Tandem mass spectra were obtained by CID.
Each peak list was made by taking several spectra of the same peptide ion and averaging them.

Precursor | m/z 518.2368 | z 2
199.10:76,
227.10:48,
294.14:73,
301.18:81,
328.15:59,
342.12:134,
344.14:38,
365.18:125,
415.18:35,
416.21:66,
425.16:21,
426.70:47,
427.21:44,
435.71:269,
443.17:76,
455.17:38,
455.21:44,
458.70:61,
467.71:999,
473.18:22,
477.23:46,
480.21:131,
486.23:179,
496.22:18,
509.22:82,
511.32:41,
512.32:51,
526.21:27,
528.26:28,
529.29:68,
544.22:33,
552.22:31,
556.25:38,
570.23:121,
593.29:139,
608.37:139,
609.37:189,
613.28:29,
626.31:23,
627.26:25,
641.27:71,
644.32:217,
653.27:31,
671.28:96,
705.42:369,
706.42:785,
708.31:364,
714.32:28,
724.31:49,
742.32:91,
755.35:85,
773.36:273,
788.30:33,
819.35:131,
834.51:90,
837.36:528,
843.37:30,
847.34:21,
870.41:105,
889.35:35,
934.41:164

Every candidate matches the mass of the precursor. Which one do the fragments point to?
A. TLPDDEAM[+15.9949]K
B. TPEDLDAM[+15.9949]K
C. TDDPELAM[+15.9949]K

Choice B (TPEDLDAM[+15.9949]K). Match counts for b and y ions: 9 for A, 15 for B and 7 for C.

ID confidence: 0.99
Fragment annotation: 467.71 = y8(2+), 837.36 = y7, 708.31 = y6, 773.36 = y7-CH4SO, 435.71 = y8-CH4SO(2+), 644.32 = y6-CH4SO, 486.23 = p-CH4SO(2+), 934.41 = y8, 593.29 = y5, 342.12 = internal PED, 819.35 = y7-H2O, 480.21 = y4, 365.18 = y3, 570.23 = internal PEDLD, 870.41 = y8-CH4SO, 671.28 = b6, 742.32 = b7, 509.22 = p-H2O(2+), 301.18 = y3-CH4SO, 199.10 = b2, 443.17 = b4, 294.14 = y2, 641.27 = internal PEDLDA, 529.29 = y5-CH4SO, 416.21 = y4-CH4SO, 458.70 = y8-H2O(2+), 328.15 = b3, 724.31 = b7-H2O, 227.10 = internal PE, 455.21 = internal PEDL, 344.14 = internal DLD, 556.25 = b5, 415.18 = a4, 889.35 = b8, 653.27 = b6-H2O, 714.32 = a7, 528.26 = a5, 473.18 = internal EDLD, 425.16 = b4-H2O